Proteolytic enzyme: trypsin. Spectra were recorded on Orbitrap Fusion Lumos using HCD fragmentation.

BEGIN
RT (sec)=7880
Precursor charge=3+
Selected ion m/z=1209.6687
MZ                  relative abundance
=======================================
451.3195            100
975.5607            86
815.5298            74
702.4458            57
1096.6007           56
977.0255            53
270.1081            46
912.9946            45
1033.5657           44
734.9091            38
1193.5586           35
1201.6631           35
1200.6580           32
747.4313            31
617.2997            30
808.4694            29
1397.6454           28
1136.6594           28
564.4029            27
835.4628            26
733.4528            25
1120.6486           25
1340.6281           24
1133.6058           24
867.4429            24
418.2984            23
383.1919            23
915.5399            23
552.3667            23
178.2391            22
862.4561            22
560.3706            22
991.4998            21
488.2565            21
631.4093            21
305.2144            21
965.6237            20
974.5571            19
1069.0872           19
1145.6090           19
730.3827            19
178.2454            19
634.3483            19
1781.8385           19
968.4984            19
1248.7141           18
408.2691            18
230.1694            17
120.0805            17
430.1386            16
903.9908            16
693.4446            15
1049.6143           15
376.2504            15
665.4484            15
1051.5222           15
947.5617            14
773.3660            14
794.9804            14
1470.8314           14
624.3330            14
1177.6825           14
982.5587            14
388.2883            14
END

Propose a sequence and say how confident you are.
(tmtpro)-K(tmtpro)LDGETTDLQDQIAELQAQIDELK(tmtpro) 99%

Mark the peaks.
305.2144 (whole tag); 451.3195 (y1); 564.4029 (y2); 693.4446 (y3); 734.9091 (b8 2+); 808.4694 (y4); 903.9908 (b11-H2O 2+); 912.9946 (b11 2+); 965.6237 (b3); 977.0255 (b12 2+); 1033.5657 (b13 2+); 1049.6143 (y6); 1069.0872 (b14 2+); 1120.6486 (y7); 1133.6058 (b15 2+); 1248.7141 (y8)

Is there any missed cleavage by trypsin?
1 missed: after K1.